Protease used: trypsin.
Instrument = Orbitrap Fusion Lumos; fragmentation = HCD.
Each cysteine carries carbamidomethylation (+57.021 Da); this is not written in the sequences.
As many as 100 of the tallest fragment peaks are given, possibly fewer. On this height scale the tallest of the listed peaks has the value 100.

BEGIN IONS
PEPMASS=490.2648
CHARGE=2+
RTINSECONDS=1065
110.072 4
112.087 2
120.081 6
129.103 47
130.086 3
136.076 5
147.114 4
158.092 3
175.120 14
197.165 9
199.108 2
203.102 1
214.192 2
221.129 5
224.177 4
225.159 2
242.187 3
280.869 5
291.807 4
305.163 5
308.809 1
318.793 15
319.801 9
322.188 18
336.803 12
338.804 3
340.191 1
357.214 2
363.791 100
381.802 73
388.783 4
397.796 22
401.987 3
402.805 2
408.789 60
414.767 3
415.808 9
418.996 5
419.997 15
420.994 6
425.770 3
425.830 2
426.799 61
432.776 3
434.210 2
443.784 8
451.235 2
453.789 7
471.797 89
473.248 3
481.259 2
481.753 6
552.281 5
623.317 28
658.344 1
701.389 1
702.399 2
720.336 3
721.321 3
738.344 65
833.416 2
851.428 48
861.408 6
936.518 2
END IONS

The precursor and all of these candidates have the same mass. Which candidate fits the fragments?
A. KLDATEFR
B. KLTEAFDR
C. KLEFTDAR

(A)
Matched ions (b and y): 10 for A, 4 for B and 4 for C.

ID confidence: 99%
What each peak is:
imm R-NH3 112.087
imm F 120.081
y1-NH3 158.092
y1 175.120
a2 214.192
b2-H2O 224.177
b2-NH3 225.159
b2 242.187
y2-NH3 305.163
y2 322.188
b3-NH3 340.191
b3 357.214
y3-NH3 434.210
y3 451.235
precursor-H2O^2 481.259
precursor-NH3^2 481.753
y4 552.281
y5 623.317
b6 658.344
y6-H2O 720.336
y6-NH3 721.321
y6 738.344
y7-H2O 833.416
y7 851.428